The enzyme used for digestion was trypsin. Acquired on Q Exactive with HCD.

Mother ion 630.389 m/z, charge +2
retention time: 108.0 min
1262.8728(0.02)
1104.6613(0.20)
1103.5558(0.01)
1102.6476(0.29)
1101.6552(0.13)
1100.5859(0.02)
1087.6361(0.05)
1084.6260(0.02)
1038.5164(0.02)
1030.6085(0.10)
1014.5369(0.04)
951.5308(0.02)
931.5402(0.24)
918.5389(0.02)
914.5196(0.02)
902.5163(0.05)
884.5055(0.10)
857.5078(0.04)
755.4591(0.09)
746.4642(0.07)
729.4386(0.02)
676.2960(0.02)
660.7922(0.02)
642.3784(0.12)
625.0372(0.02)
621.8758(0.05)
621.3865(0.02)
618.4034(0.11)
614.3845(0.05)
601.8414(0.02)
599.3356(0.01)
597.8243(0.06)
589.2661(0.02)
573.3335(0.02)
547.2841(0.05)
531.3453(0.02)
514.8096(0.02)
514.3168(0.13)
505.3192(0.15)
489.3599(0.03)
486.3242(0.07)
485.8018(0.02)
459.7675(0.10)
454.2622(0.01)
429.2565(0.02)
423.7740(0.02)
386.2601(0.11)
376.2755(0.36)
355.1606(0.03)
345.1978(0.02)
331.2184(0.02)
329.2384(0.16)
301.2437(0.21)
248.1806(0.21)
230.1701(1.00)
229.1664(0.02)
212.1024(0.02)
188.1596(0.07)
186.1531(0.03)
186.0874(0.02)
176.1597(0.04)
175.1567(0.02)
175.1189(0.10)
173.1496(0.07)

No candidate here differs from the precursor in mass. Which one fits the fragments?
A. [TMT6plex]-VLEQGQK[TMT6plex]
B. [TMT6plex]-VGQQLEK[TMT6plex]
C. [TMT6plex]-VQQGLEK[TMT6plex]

B
In terms of matched b and y ions, the counts are 4 for A, 11 for B and 8 for C.

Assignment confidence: confident
Marked peaks: 230.17 -> intact tag; 301.24 -> a_1; 329.24 -> b_1; 376.28 -> y_1; 386.26 -> b_2; 486.32 -> a_3; 505.32 -> y_2; 514.32 -> b_3; 614.38 -> a_4; 618.40 -> y_3; 621.39 -> parent-H2O 2+; 621.88 -> parent-NH3 2+; 642.38 -> b_4; 729.44 -> y_4-NH3; 746.46 -> y_4; 755.46 -> b_5; 884.51 -> b_6; 914.52 -> y_6-NH3; 931.54 -> y_6